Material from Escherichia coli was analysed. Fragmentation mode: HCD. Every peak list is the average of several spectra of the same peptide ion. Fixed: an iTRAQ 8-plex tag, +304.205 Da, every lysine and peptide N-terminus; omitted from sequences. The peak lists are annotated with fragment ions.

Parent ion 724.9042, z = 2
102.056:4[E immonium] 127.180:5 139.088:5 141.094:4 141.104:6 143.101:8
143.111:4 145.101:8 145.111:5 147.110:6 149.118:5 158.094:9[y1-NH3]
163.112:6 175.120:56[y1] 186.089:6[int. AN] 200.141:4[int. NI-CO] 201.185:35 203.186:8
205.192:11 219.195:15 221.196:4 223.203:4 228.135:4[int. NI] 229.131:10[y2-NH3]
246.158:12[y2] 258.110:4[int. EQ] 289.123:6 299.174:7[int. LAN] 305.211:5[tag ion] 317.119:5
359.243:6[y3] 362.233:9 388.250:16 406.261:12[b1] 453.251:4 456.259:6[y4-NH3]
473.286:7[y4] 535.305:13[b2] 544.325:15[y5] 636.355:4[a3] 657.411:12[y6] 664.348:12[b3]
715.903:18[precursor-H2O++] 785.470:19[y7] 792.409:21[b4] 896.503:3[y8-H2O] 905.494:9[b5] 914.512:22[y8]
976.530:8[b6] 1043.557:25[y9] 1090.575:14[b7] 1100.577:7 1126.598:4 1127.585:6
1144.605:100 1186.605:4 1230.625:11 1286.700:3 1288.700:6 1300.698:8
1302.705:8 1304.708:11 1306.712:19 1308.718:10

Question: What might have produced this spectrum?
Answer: TEEQLANIAR (prob. 0.99)

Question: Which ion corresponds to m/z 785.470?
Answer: m/z 785.470 is identified as y7, representing the last 7 residues (QLANIAR), charge 1+.